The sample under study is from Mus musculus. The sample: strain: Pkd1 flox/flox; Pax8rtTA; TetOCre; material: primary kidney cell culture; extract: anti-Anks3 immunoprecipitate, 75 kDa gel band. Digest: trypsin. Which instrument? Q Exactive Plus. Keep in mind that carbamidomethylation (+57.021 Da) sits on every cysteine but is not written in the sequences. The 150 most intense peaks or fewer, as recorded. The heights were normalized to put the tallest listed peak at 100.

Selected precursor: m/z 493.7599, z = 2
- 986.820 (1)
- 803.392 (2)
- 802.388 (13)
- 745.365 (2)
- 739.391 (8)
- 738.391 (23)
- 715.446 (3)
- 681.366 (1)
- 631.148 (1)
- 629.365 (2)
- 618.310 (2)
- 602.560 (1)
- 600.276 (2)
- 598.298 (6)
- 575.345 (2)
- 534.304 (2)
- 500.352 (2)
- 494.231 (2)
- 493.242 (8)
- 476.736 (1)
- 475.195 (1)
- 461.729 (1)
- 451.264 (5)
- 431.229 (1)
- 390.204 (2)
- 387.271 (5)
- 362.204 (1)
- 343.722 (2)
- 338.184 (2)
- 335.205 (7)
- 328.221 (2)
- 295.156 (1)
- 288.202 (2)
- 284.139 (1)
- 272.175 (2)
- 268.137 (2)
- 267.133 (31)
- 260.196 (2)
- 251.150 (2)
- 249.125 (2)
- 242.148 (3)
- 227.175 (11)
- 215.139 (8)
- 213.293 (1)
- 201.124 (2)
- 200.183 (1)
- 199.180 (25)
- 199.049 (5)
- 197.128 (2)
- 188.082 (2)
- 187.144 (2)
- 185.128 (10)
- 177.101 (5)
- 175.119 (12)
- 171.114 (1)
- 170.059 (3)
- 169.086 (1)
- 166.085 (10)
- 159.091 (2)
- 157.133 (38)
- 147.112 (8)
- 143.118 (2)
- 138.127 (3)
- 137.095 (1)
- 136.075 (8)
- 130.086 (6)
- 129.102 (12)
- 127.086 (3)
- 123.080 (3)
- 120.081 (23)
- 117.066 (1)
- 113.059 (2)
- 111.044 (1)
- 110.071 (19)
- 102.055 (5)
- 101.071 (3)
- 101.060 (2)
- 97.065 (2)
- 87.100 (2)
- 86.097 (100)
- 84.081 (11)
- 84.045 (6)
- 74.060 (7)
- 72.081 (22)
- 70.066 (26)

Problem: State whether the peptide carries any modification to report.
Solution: Yes, the following: oxidation on M5.

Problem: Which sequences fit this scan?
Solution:
* ALGFM[Oxidation]YIR (very strong, 99%)

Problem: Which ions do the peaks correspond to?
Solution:
ion	m/z
y1	175.119
y2	288.202
y3	451.264
y4	598.298
y5	745.365
y6	802.388
b2	185.128
b3	242.148
y4-CH4SO	534.304
y5-CH4SO	681.366
y6-CH4SO	738.391
a2	157.133
immonium L/I	86.097
immonium F	120.081
immonium Y	136.075
immonium L/I 13C	87.100
y6-CH4SO 13C	739.391
y6 13C	803.392

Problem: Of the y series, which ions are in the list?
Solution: y1, y2, y3, y4, y5 and y6.